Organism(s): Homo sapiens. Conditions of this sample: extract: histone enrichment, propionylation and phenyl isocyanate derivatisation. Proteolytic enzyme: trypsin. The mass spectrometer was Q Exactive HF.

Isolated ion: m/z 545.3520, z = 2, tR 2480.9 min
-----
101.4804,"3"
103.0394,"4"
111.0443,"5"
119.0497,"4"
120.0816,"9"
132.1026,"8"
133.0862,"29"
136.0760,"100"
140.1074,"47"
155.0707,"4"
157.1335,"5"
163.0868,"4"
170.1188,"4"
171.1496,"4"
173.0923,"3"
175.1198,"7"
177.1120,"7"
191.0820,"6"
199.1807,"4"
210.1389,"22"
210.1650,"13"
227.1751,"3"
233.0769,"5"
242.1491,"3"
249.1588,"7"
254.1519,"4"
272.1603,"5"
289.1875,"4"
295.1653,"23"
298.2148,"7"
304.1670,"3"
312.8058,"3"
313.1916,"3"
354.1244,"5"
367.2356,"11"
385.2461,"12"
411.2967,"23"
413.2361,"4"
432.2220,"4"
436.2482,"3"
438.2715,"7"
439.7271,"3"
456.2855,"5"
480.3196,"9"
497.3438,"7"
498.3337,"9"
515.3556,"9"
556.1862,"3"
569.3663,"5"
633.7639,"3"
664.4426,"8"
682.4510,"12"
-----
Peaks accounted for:
y1	132.1026
y2	295.1653
b2	227.1751
b3	411.2967
b4	498.3337
b5	682.4510
b4-H2O	480.3196
b5-H2O	664.4426
a2	199.1807
int LK[+56.0262]S-H2O	367.2356
int LK[+56.0262]S	385.2461
int K[+56.0262]SK[+56.0262]-H2O	438.2715
int K[+56.0262]SK[+56.0262]	456.2855
int LK[+56.0262]SK[+56.0262]	569.3663
imm. Y	136.0760
What it could be: {"LLK[+56.0262]SK[+56.0262]LYL": "good, 90%"}
Chemical formula: C54H92N10O13
Monoisotopic mass: 1088.6845 Da
Bonds covered: 6 of 7
Organism: Homo sapiens
Order not fixed by the main ion series: none